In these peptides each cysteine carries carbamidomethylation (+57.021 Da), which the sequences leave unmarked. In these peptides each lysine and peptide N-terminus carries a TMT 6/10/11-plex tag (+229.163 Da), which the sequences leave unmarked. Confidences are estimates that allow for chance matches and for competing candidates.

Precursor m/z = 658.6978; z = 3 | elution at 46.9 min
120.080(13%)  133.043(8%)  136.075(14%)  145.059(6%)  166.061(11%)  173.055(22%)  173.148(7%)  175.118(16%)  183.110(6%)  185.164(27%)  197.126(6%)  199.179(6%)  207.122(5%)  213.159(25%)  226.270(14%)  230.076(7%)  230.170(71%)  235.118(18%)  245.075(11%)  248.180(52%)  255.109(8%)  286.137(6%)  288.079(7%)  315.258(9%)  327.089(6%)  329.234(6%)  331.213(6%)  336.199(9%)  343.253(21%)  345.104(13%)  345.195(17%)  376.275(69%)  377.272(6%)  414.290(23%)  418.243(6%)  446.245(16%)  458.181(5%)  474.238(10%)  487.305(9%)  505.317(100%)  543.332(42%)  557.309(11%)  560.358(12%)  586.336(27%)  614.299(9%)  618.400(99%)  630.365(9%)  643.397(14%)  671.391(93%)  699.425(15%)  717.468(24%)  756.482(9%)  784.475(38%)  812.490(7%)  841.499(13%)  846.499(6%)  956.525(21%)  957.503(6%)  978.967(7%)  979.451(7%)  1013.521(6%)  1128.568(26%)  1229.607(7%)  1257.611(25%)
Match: IAEQLGDGDEVIEK, probability 99%
Modifications: only the fixed ones
Monoisotopic mass: 1973.0723 Da
Bond coverage: 12 of 13
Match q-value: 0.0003
From protein: Phosphomannomutase 1 (PMM1, Q92871)
Position in protein: 59-72
Species: Homo sapiens
Ions assigned:
376.28: y1
505.32: y2
618.40: y3
717.47: y4
343.25: b1
414.29: b2
543.33: b3
671.39: b4
784.48: b5
841.50: b6
956.53: b7
1128.57: b9
1257.61: b10
487.31: y2-H2O
315.26: a1
643.40: a4
756.48: a5
145.06: int(GD-CO)
173.06: int(GD)
185.16: int(VI-CO)
213.16: int(VI)
230.08: int(GDG)
245.08: int(DE)
286.14: int(LGD)
345.10: int(GDGD)
230.17: tag ion

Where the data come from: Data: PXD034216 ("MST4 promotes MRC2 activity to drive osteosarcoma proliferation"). The sample analysed here came from Homo sapiens. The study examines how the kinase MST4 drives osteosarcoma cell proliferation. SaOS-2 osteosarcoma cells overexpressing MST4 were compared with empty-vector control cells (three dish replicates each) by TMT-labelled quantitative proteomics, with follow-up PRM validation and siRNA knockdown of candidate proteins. The proteins were cleaved with trypsin. Instrument = Orbitrap Fusion; fragmentation = HCD.